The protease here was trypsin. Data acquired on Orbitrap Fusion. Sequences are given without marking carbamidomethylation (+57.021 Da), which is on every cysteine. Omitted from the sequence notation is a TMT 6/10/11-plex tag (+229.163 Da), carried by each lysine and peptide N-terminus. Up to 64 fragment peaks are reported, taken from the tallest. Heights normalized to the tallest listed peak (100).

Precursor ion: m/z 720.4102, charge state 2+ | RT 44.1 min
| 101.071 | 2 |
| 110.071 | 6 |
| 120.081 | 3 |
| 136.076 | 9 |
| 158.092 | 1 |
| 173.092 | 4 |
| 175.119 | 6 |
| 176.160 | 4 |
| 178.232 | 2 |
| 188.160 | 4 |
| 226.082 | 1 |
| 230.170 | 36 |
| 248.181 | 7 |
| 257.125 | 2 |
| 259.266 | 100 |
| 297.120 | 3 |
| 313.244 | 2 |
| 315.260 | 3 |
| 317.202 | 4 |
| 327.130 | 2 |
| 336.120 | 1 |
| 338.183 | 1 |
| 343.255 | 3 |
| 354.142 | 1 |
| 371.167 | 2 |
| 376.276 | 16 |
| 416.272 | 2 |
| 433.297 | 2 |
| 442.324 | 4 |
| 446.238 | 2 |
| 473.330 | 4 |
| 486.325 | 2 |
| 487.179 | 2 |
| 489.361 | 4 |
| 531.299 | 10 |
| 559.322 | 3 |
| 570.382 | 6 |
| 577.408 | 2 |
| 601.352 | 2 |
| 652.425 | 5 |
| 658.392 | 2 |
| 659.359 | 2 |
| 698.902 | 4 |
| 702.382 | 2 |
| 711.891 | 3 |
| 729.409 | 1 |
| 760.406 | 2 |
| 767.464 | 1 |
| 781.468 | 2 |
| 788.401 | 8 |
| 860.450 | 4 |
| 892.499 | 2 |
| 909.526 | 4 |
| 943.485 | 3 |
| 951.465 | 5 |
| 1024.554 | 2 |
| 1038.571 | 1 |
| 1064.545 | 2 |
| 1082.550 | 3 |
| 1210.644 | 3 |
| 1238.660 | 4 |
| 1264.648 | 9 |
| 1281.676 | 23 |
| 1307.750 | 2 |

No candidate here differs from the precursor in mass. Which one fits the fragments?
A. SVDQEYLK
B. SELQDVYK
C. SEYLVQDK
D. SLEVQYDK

A, namely SVDQEYLK. The b and y ion matches total 13 for A, 5 for B, 4 for C and 5 for D.

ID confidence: very strong
Fragment matches: y1 at 376.28 | y2 at 489.36 | y3 at 652.43 | y4 at 781.47 | y5 at 909.53 | y6 at 1024.55 | b1 at 317.20 | b2 at 416.27 | b3 at 531.30 | b4 at 659.36 | b5 at 788.40 | b6 at 951.47 | b7 at 1064.55 | y5-NH3 at 892.50 | a5 at 760.41 | imm(Q) at 101.07 | imm(Y) at 136.08 | cleaved tag at 230.17